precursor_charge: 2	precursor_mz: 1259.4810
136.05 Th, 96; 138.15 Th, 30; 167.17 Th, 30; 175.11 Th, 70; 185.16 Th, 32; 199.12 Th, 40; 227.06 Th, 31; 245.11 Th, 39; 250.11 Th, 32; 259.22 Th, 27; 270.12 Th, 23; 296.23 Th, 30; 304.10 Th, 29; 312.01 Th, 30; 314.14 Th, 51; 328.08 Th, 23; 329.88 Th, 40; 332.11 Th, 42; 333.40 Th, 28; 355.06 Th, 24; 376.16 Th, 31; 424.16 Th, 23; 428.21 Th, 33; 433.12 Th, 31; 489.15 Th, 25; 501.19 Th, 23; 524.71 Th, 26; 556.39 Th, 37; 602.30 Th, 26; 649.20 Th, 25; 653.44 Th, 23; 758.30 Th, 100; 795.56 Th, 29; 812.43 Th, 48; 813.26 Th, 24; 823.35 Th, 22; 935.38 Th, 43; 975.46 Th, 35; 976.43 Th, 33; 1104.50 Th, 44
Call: no reliable match
Precursor neutral mass: 2516.947 Da

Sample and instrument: Sample from Mus musculus. Spectra were acquired on Orbitrap Fusion Lumos. Fragment masses are of low resolution, good to about 0.5 m/z.